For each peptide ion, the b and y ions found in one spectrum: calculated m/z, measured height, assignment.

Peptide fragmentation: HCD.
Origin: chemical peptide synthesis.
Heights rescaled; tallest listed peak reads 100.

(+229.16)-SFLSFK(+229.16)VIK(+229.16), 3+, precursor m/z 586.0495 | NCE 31
317.202 48% (b1) / 376.276 72% (y1) / 464.271 27% (b2) / 473.347 27% (y4^2) /
489.360 69% (y2) / 546.881 38% (y5^2) / 577.355 42% (b3) / 584.860 92% (b6^2) /
588.428 49% (y3) / 590.397 70% (y6^2) / 634.394 93% (b7^2) / 646.939 56% (y7^2) /
664.387 25% (b4) / 690.936 100% (b8^2) / 720.473 88% (y8^2) / 811.455 11% (b5)

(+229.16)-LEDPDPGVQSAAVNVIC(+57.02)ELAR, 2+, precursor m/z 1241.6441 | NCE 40
175.119 11% (y1) / 246.156 2% (y2) / 343.254 21% (b1) / 359.240 7% (y3) /
472.297 25% (b2) / 488.283 3% (y4) / 587.324 100% (b3) / 648.313 5% (y5) /
684.377 2% (b4) / 761.397 6% (y6) / 799.404 52% (b5) / 860.466 4% (y7) /
953.478 7% (b7) / 974.509 6% (y8) / 1052.546 8% (b8) / 1073.577 4% (y9) /
1144.614 6% (y10) / 1180.605 3% (b9) / 1215.651 6% (y11) / 1267.637 1% (b10) /
1302.683 8% (y12) / 1338.674 2% (b11) / 1409.711 2% (b12) / 1430.742 9% (y13) /
1529.810 3% (y14) / 1586.832 3% (y15) / 1622.822 1% (b14) / 1683.885 79% (y16) /
1798.912 1% (y17) / 1895.964 10% (y18)

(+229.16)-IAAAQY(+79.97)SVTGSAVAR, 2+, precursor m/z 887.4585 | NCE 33
175.119 21% (y1) / 246.156 7% (y2) / 343.254 33% (b1) / 414.291 21% (b2) /
416.262 4% (y4) / 485.328 20% (b3) / 556.366 11% (b4) / 560.315 5% (y6) /
661.363 8% (y7) / 684.424 9% (b5) / 760.431 3% (y8) / 847.463 100% (y9) /
927.454 5% (b6) / 1090.493 6% (y10) / 1113.554 6% (b8) / 1289.589 11% (y12) /
1360.626 8% (y13) / 1431.663 15% (y14) / 1599.798 4% (b14)

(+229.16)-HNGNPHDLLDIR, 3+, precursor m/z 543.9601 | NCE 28
175.119 5% (y1) / 269.650 2% (b3^2) / 288.203 100% (y2) / 326.672 13% (b4^2) /
367.229 2% (b1) / 375.198 5% (b5^2) / 441.246 3% (y7^2) / 443.728 7% (b6^2) /
481.272 2% (b2) / 489.772 13% (y8^2) / 501.241 27% (b7^2) / 516.314 3% (y4) /
557.783 13% (b8^2) / 614.325 5% (b9^2) / 629.398 7% (y5) / 652.336 28% (b4) /
671.839 82% (b10^2) / 744.425 15% (y6) / 881.484 3% (y7) / 978.537 2% (y8)

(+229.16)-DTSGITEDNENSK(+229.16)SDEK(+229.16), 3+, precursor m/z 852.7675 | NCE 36
345.197 54% (b1) / 376.276 65% (y1) / 446.245 26% (b2) / 505.318 94% (y2) /
532.821 17% (y5^2) / 533.277 19% (b3) / 576.337 20% (y6^2) / 590.298 45% (b4) /
620.345 15% (y3) / 633.359 30% (y7^2) / 697.880 18% (y8^2) / 703.382 46% (b5) /
707.377 31% (y4) / 754.901 100% (y9^2) / 804.430 26% (b6) / 812.415 24% (y10^2) /
876.936 11% (y11^2) / 925.463 16% (b13^2) / 927.460 27% (y12^2) / 933.473 24% (b7) /
1012.513 23% (y14^2) / 1026.492 68% (b15^2) / 1048.500 74% (b8) / 1056.029 19% (y15^2) /
1091.013 20% (b16^2) / 1106.553 34% (y16^2) / 1151.667 10% (y6) / 1265.710 11% (y7) /
1291.585 18% (b10)

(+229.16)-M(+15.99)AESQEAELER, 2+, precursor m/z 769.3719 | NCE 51
175.119 100% (y1) / 304.162 9% (y2) / 377.206 6% (b1) / 417.246 26% (y3) /
448.243 5% (b2) / 546.288 6% (y4) / 577.285 6% (b3) / 617.325 31% (y5) /
664.317 2% (b4) / 746.368 5% (y6) / 792.376 2% (b5) / 874.427 5% (y7) /
961.458 9% (y8) / 1090.501 2% (y9) / 1161.538 7% (y10)

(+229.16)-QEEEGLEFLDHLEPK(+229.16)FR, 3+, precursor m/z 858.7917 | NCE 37
120.081 59% (F immonium) / 175.119 41% (y1) / 322.187 10% (y2) / 358.229 47% (b1) /
388.753 29% (y4^2) / 453.274 4% (y5^2) / 487.271 41% (b2) / 509.816 4% (y6^2) /
578.345 55% (y7^2) / 616.314 43% (b3) / 635.859 5% (y8^2) / 679.445 3% (y3) /
692.401 3% (y9^2) / 745.357 41% (b4) / 765.935 5% (y10^2) / 776.498 96% (y4) /
778.875 4% (b11^2) / 802.378 100% (b5) / 830.456 4% (y11^2) / 905.541 37% (y5) /
915.462 54% (b6) / 1018.625 36% (y6) / 1044.505 77% (b7) / 1155.684 38% (y7) /
1191.573 25% (b8) / 1200.628 4% (b16^2) / 1270.711 16% (y8) / 1304.657 8% (b9) /
1383.795 6% (y9) / 1419.684 31% (b10) / 1530.863 6% (y10) / 1659.906 4% (y11)

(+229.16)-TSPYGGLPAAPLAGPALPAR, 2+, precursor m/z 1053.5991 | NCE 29
175.119 15% (y1) / 331.218 25% (b1) / 343.209 16% (y3) / 418.250 42% (b2) /
624.383 6% (y6) / 678.366 12% (b4) / 681.404 10% (y7) / 735.387 10% (b5) /
752.441 7% (y8) / 792.409 22% (b6) / 844.978 4% (y18^2) / 888.494 4% (y19^2) /
905.493 67% (b7) / 962.578 40% (y10) / 1002.546 4% (b8) / 1033.615 10% (y11) /
1073.583 11% (b9) / 1104.652 6% (y12) / 1144.620 35% (b10) / 1201.705 100% (y13) /
1314.789 8% (y14) / 1354.757 6% (b12) / 1371.811 12% (y15) / 1425.794 9% (b13) /
1428.832 22% (y16) / 1482.815 7% (b14) / 1591.896 6% (y17) / 1688.948 36% (y18) /
1763.989 5% (b17) / 1775.980 15% (y19)

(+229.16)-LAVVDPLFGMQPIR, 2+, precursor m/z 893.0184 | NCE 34
175.119 6% (y1) / 343.254 19% (b1) / 385.256 4% (y3) / 414.291 24% (b2) /
513.360 22% (b3) / 612.428 9% (b4) / 701.376 3% (y6) / 727.455 52% (b5) /
848.445 3% (y7) / 937.592 5% (b7) / 1058.582 100% (y9) / 1084.660 2% (b8) /
1141.682 3% (b9) / 1173.609 10% (y10) / 1272.677 10% (y11) / 1371.745 7% (y12) /
1400.781 3% (b11) / 1442.782 12% (y13) / 1610.918 1% (b13)

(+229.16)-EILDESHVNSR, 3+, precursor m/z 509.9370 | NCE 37
175.119 36% (y1) / 262.151 6% (y2) / 306.664 29% (y5^2) / 350.180 17% (y6^2) /
359.213 35% (b1) / 376.194 35% (y3) / 472.297 46% (b2) / 475.262 84% (y4) /
585.381 22% (b3) / 612.321 32% (y5) / 699.353 24% (y6) / 700.408 100% (b4) /
828.396 8% (y7) / 829.450 41% (b5) / 916.482 38% (b6) / 943.423 15% (y8) /
1056.507 9% (y9) / 1169.591 3% (y10)

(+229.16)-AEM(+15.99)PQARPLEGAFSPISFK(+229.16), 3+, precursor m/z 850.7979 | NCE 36
301.207 42% (b1) / 376.276 75% (y1) / 410.760 17% (y5^2) / 430.250 71% (b2) /
515.271 12% (b7^2) / 523.344 42% (y2) / 577.285 21% (b3) / 610.376 100% (y3) /
684.861 8% (b10^2) / 723.460 17% (y4) / 748.890 4% (b12^2) / 802.397 8% (b5) /
820.513 92% (y5) / 839.480 4% (y13^2) / 865.940 12% (b14^2) / 874.998 4% (y14^2) /
907.545 38% (y6) / 939.028 21% (y15^2) / 987.554 71% (y16^2) / 1014.525 4% (b17^2) /
1054.613 21% (y7) / 1125.651 8% (y8) / 1182.672 33% (y9) / 1311.715 8% (y10) /
1521.851 21% (y12)